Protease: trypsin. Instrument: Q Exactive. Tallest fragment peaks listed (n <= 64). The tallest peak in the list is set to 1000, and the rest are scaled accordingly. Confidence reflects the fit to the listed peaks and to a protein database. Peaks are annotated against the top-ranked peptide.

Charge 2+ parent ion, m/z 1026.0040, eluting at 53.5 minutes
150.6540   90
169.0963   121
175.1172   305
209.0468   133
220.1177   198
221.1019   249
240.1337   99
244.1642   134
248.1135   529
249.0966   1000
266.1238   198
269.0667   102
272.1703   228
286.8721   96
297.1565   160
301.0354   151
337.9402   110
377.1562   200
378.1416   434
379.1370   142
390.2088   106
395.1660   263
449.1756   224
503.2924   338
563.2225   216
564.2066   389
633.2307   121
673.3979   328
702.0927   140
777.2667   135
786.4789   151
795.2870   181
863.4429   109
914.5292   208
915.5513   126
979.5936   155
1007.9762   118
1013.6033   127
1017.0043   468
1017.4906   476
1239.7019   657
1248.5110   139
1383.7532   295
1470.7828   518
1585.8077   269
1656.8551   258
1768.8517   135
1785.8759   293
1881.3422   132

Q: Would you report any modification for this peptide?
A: No reportable modification.

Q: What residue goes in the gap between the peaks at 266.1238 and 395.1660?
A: Gap: 129.0422 | Match: glutamate (E) | Residue mass: 129.0426

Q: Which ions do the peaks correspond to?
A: 175.1172 [y_1 +R], 390.2088 [y_3 +TN], 503.2924 [y_4 +L], 673.3979 [y_6 +AV], 786.4789 [y_7 +I], 914.5292 [y_8 +Q], 1013.6033 [y_9 +V], 1239.7019 [y_11 +PE], 1383.7532 [y_13 +GS], 1470.7828 [y_14 +S], 1585.8077 [y_15 +D], 1656.8551 [y_16 +A], 1785.8759 [y_17 +E], 266.1238 [b_2 +QH], 395.1660 [b_3 +E], 1768.8517 [y_17-NH3], 248.1135 [b_2-H2O], 249.0966 [b_2-NH3], 377.1562 [b_3-H2O], 378.1416 [b_3-NH3], 449.1756 [b_4-NH3], 563.2225 [b_5-H2O], 564.2066 [b_5-NH3], 795.2870 [b_8-NH3], 1248.5110 [b_12-NH3], 1017.0043 [prec-H2O++], 1017.4906 [prec-NH3++]

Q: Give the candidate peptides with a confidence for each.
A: QHEADSGSPEVQIAVLTNR
Chance of being right: 99%
Lower-ranked matches: none found

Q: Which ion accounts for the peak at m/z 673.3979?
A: The peak at m/z 673.3979 belongs to y_6, i.e. the last 6 residues (AVLTNR), charge 1+.

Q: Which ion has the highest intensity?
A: The identity of the m/z 249.0966 peak is b_2-NH3: the first 2 residues (QH), charge 1+ after loss of ammonia.